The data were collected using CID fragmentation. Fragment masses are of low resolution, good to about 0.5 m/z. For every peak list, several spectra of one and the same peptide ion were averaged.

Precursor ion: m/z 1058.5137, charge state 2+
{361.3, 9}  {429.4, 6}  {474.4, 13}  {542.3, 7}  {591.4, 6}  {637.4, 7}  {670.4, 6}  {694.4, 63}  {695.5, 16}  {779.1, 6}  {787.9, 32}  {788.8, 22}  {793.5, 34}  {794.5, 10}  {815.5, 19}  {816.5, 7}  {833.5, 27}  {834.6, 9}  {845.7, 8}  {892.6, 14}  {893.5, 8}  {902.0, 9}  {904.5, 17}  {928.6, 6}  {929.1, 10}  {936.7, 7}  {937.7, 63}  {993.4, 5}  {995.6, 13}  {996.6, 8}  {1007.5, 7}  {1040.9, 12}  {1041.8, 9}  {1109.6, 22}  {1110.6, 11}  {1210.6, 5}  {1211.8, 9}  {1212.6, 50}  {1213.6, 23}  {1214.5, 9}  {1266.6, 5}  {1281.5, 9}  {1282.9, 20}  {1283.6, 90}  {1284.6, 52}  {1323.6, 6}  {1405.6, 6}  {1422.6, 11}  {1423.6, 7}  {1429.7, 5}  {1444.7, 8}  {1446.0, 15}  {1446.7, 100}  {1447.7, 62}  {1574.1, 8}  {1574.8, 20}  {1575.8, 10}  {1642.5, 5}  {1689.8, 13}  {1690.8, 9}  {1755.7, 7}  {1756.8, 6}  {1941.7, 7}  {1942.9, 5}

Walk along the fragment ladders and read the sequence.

The 2+ precursor ion, m/z 1058.5137, has neutral mass 2115.013 Da.

The y ladder begins at 19.018 (water plus a proton) and is read from the C-terminus:
y(n) 361.3: +342.3 = a gap that could be R + W
y(n) 474.4: +113.1 = L/I
y(n) 637.4: +163.0 = Y
y(n) 694.4: +57.0 = G
y(n) 793.5: +99.1 = V
y(n) 892.6: +99.1 = V
y(n) 995.6: +103.0 = C
y(n) 1109.6: +114.0 = N
y(n) 1212.6: +103.0 = C
y(n) 1283.6: +71.0 = A
y(n) 1446.7: +163.1 = Y
y(n) 1574.8: +128.1 = K/Q
y(n) 1689.8: +115.0 = D
What is left from the last y ion to MH+: 426.2 = an open gap

The b series is read from the N-terminus and starts from a proton (1.007):
b(n) 542.3: +541.3 = an open gap
b(n) 670.4: +128.1 = K/Q
b(n) 833.5: +163.1 = Y
b(n) 904.5: +71.0 = A
b(n) 1007.5: +103.0 = C
b(n) 1323.6: +316.1 = an open gap
b(n) 1422.6: +99.0 = V

That gives [426.2 Da]D(K/Q)YACNCVVGYL[342.3 Da]; these steps do not settle the rest. Leu and Ile weigh the same, so both are written L.

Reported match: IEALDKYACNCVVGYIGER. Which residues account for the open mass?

426.2 = IEAL (calculated 426.248)
342.3 = GER (calculated 342.165)
Whole peptide: calculated 2115.013 Da, measured 2115.013.

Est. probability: 99%
Interpreted peaks:
1446.7,y13
1283.6,y12
937.7,y17^2+
694.4,y6
1447.7,y13 iso1
1284.6,y12 iso1
1212.6,y11
793.5,y7
787.9,y14^2+
833.5,b7
1213.6,y11 iso1
1109.6,y10
1574.8,y14
815.5,b7-H2O
904.5,b8
695.5,y6 iso1
892.6,y8
474.4,y4
1689.8,y15
995.6,y9
1110.6,y10 iso1
1422.6,b13
794.5,y7 iso1
1575.8,y14 iso1
361.3,y3
834.6,b7 iso1
902.0,y16^2+
1690.8,y15 iso1
893.5,y8 iso1
845.7,y15^2+
996.6,y9 iso1
1007.5,b9
542.3,b5
1423.6,b13 iso1
637.4,y5
928.6,y17-H2O^2+
1323.6,b12
779.1,y14-H2O^2+
670.4,b6
1405.6,b13-NH3
1429.7,y13-NH3
1266.6,y12-NH3